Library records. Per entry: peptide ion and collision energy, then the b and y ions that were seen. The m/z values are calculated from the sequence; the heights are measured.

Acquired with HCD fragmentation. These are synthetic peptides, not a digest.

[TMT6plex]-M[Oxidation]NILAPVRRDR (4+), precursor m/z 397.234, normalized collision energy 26
175.119;37 (y1)
266.828;9 (y6+++)
290.507;12 (y7+++)
328.202;12 (y8+++)
399.738;39 (y6++)
435.257;72 (y7++)
471.273;4 (b10+++)
491.249;100 (b2)
491.799;81 (y8++)
604.333;43 (b3)
717.417;4 (b4)

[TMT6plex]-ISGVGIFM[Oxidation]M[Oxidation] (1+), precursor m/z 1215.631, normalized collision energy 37
166.053;3 (y1)
313.089;5 (y2)
343.254;35 (b1)
430.286;19 (b2)
460.157;4 (y3)
487.308;43 (b3)
586.376;45 (b4)
643.398;100 (b5)
756.482;57 (b6)
903.550;28 (b7)

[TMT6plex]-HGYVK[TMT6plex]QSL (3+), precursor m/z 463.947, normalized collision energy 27
110.071;4 (imm(H))
132.102;12 (y1)
184.118;2 (b1++)
212.629;2 (b2++)
219.134;21 (y2)
294.161;23 (b3++)
343.695;12 (b4++)
347.193;4 (y3)
367.229;6 (b1)
424.251;12 (b2)
522.324;100 (b5++)
586.353;46 (b6++)
587.314;25 (b3)
629.869;11 (b7++)
686.382;2 (b4)
704.450;22 (y4)
803.519;6 (y5)

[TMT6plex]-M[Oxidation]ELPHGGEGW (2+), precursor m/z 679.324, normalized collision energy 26
205.097;5 (y1)
262.119;14 (y2)
377.206;3 (b1)
391.161;2 (y3)
427.226;22 (b5++)
448.183;3 (y4)
455.736;21 (b6++)
484.247;25 (b7++)
505.204;20 (y5)
506.248;12 (b2)
548.768;100 (b8++)
577.279;74 (b9++)
619.332;51 (b3)
642.263;12 (y6)
716.385;7 (b4)
739.316;39 (y7)
852.400;6 (y8)
853.444;51 (b5)
910.465;6 (b6)
967.487;2 (b7)
981.442;2 (y9)

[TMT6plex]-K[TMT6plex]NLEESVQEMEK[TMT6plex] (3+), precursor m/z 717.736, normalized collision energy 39
294.218;7 (b1++)
318.683;1 (y3++)
351.239;26 (b2++)
376.276;67 (y1)
407.781;17 (b3++)
472.302;60 (b4++)
505.318;43 (y2)
536.824;92 (b5++)
580.340;100 (b6++)
587.428;10 (b1)
629.874;27 (b7++)
636.359;48 (y3)
693.903;27 (b8++)
701.471;8 (b2)
758.425;17 (b9++)
765.401;34 (y4)
814.555;3 (b3)
893.460;22 (y5)
943.598;8 (b4)
992.528;5 (y6)
1072.640;8 (b5)
1079.560;6 (y7)
1159.672;9 (b6)
1208.603;3 (y8)
1258.741;4 (b7)
1337.646;2 (y9)
1386.799;2 (b8)
1515.842;1 (b9)

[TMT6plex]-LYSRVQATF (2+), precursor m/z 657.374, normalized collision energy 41
166.086;56 (y1)
267.134;44 (y2)
343.254;88 (b1)
375.229;59 (b4++)
488.793;34 (b6++)
506.318;94 (b2)
524.311;19 (b7++)
574.835;12 (b8++)
593.350;56 (b3)
721.399;12 (y6)
749.451;16 (b4)
808.431;38 (y7)
848.519;34 (b5)
971.495;100 (y8)

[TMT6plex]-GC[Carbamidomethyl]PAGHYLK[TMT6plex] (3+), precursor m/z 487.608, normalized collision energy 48
287.192;19 (b1)
376.276;45 (y1)
405.200;2 (b6++)
447.222;100 (b2)
489.360;34 (y2)
544.275;8 (b3)
615.312;30 (b4)
652.423;16 (y3)
672.334;34 (b5)
809.393;1 (b6)

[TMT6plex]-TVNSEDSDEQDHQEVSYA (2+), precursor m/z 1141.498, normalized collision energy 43
331.218;97 (b1)
430.286;56 (b2)
544.329;60 (b3)
631.361;25 (b4)
760.404;43 (b5)
793.842;17 (b12++)
857.871;12 (b13++)
875.431;79 (b6)
962.463;23 (b7)
1077.490;100 (b8)
1206.532;37 (b9)
1334.591;15 (b10)
1449.618;55 (b11)

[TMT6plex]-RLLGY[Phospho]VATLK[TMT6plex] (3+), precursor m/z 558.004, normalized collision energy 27
306.723;37 (b3++)
335.234;13 (b4++)
376.276;68 (y1)
456.749;44 (b5++)
489.360;45 (y2)
506.283;75 (b6++)
541.802;100 (b7++)
590.407;46 (y3)
592.326;32 (b8++)
648.868;14 (b9++)
661.445;33 (y4)
760.513;9 (y5)
1060.564;14 (y7)